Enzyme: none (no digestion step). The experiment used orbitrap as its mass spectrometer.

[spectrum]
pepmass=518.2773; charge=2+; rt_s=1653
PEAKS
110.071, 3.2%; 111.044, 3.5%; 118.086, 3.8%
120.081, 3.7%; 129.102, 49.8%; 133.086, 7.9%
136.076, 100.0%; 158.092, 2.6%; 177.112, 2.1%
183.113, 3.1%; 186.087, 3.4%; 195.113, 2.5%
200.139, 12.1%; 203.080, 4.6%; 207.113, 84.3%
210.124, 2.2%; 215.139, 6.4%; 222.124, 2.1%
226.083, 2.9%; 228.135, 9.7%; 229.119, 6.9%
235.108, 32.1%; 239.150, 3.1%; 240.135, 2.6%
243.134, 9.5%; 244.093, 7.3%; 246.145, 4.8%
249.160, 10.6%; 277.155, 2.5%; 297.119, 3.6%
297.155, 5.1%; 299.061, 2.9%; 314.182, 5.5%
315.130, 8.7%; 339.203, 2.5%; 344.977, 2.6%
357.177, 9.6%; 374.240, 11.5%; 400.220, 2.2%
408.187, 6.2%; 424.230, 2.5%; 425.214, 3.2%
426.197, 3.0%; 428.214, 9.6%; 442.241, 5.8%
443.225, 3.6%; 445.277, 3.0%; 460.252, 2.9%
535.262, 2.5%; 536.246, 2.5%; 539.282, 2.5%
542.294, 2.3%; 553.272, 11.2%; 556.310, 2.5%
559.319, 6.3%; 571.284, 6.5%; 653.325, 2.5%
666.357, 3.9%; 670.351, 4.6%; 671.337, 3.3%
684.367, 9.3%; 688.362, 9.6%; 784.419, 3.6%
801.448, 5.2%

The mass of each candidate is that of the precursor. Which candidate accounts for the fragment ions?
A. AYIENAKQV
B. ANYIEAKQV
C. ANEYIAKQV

Best fit: A
b and y ions matched: 8 for A, 5 for B and 6 for C.

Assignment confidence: 99%
Peak labels: 118.086 [y1], 136.076 [Y immonium], 158.092 [NA-CO internal], 186.087 [NA internal], 200.139 [AK internal], 207.113 [a2], 215.139 [IE-CO internal], 226.083 [EN-H2O internal], 228.135 [y2-H2O], 229.119 [y2-NH3], 235.108 [b2], 243.134 [IE internal], 244.093 [EN internal], 246.145 [y2], 249.160 [YI-CO internal], 277.155 [YI internal], 297.119 [ENA-H2O internal], 314.182 [NAK internal], 315.130 [ENA internal], 357.177 [IEN internal], 374.240 [y3], 428.214 [IENA internal], 442.241 [NAKQ internal], 443.225 [ENAK internal], 445.277 [y4], 542.294 [y5-NH3], 559.319 [y5], 670.351 [y6-H2O], 671.337 [y6-NH3], 688.362 [y6], 784.419 [y7-NH3], 801.448 [y7]